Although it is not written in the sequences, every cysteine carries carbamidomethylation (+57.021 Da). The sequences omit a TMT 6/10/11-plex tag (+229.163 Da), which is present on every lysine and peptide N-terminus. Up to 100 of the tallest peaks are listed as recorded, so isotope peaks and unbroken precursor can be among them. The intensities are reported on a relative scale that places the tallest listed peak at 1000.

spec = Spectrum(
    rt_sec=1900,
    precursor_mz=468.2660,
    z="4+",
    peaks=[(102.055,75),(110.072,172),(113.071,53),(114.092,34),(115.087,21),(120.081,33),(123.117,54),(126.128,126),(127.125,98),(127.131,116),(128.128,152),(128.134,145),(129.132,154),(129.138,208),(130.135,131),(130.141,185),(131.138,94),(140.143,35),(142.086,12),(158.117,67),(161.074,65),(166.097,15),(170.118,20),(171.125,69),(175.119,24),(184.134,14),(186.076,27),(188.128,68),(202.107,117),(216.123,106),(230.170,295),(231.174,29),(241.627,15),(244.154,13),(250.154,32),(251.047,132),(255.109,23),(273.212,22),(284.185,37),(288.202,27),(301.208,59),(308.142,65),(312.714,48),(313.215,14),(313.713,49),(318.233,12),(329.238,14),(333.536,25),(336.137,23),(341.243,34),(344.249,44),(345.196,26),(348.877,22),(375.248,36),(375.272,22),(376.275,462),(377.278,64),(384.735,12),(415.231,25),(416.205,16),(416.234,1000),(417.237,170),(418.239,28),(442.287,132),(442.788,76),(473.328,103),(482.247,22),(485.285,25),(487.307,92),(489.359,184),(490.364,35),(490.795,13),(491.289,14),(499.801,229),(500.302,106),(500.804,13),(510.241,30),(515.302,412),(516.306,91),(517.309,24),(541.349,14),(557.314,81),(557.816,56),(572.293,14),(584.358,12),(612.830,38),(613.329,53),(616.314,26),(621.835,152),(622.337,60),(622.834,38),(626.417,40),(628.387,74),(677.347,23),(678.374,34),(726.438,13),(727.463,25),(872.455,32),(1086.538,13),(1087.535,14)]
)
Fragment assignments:
| m/z | ion |
|---|---|
| 102.06 | immonium E |
| 110.07 | immonium H |
| 126.13 | tag reporter |
| 127.13 | tag reporter |
| 127.13 | tag reporter |
| 128.13 | tag reporter |
| 128.13 | tag reporter |
| 129.13 | tag reporter |
| 129.14 | tag reporter |
| 130.14 | tag reporter |
| 130.14 | tag reporter |
| 131.14 | tag reporter |
| 230.17 | intact tag |
| 231.17 | intact tag+i |
| 273.21 | a1 |
| 301.21 | b1 |
| 313.71 | y3²⁺ |
| 333.54 | y6³⁺ |
| 376.28 | y1 |
| 377.28 | y1+i |
| 416.23 | b2 |
| 417.24 | b2+i |
| 418.24 | b2+2i |
| 442.29 | y5²⁺ |
| 442.79 | y5²⁺+i |
| 487.31 | a3 |
| 489.36 | y2 |
| 490.36 | y2+i |
| 490.80 | y6-H2O²⁺ |
| 491.29 | y6-NH3²⁺ |
| 499.80 | y6²⁺ |
| 500.30 | y6²⁺+i |
| 500.80 | y6²⁺+2i |
| 510.24 | internal DRTH |
| 515.30 | b3 |
| 516.31 | b3+i |
| 517.31 | b3+2i |
| 557.31 | y7²⁺ |
| 557.82 | y7²⁺+i |
| 572.29 | b8²⁺ |
| 612.83 | y8-H2O²⁺ |
| 613.33 | y8-H2O²⁺+i |
| 621.84 | y8²⁺ |
| 622.34 | y8²⁺+i |
| 622.83 | y8²⁺+2i |
| 626.42 | y3 |
| 628.39 | b4 |
| 678.37 | y9²⁺ |
| 727.46 | y4 |
| 872.46 | b6 |
Top hit: ADVLEDDRTHIK, probability 0.99
Chemical formula: C75[13C]8H138N20[15N]2O26; Calculated monoisotopic mass: 1869.0362 Da; Matched intensity: 77%; Bonds covered: 11 of 11; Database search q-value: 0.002; Source protein: Titin (Ttn, A2ASS6); Order not shown by the fragments: none

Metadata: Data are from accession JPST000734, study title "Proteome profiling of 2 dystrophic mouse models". Sample source (organism): Mus musculus. Sample details: strain: C57BL/6 background; material: tibialis anterior muscle; health: mixed: healthy and Duchenne muscular dystrophy models; multiplexed genotypes: wild type, mdx, mdx52 (3 mice each); fraction: IEF fraction 57. For digestion, trypsin was used. Peptides were fragmented with HCD and the spectra were recorded on Q Exactive.